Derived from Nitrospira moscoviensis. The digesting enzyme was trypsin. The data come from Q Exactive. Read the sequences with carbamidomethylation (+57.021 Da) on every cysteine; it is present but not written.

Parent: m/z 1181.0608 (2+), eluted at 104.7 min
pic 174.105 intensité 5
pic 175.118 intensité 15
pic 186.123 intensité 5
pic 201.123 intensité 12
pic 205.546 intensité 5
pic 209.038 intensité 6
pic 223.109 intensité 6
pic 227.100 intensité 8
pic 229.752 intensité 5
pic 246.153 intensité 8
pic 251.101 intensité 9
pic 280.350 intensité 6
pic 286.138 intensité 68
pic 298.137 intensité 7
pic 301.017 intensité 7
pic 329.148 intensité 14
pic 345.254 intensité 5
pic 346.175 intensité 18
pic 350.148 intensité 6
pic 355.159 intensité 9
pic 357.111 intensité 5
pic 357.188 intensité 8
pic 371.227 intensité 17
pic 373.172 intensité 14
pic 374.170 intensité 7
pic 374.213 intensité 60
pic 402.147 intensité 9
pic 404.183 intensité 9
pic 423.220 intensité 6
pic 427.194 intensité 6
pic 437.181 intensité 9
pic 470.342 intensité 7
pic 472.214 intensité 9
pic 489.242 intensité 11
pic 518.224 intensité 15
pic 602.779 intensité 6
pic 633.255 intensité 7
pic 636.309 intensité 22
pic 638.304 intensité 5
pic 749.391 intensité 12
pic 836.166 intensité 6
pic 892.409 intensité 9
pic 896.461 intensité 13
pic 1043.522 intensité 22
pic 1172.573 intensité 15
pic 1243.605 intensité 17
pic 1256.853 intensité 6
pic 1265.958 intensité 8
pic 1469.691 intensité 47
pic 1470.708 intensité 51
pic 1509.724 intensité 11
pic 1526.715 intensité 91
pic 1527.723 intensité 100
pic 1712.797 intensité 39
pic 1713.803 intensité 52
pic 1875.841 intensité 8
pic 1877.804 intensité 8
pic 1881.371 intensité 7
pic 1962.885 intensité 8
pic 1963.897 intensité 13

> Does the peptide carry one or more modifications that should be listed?
The answer is no.

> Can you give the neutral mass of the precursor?
With 1.00728 as the proton mass, (m/z − 1.00728) × 2 = 2360.107 Da.

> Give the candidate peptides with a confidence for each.
LGDISYWGPEAEFFIFDQAR
Assignment confidence: 0.99

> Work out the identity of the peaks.
y1 at 175.12; y2 at 246.15; y3 at 374.21; y4 at 489.24; y5 at 636.31; y6 at 749.39; y7 at 896.46; y8 at 1043.52; y9 at 1172.57; y10 at 1243.61; y12 at 1469.69; y13 at 1526.72; y14 at 1712.80; y15 at 1875.84; y16 at 1962.89; b3 at 286.14; b8 at 892.41; y3-NH3 at 357.19; y4-NH3 at 472.21; internal IS at 201.12; internal SY-CO at 223.11; internal PE at 227.10; internal SY at 251.10; internal PEA at 298.14; internal YW at 350.15; internal GPEA at 355.16; internal GDIS at 373.17; internal SYW at 437.18; y13 iso1 at 1527.72; y14 iso1 at 1713.80; y16 iso1 at 1963.90

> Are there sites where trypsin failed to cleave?
Missed cleavages: none.

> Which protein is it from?
Glutamine synthetase (glnA, A0A0K2G9R8), residues 121 to 140.

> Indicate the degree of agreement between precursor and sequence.
m/z (calc) = 1181.0630; error = -1.8 ppm.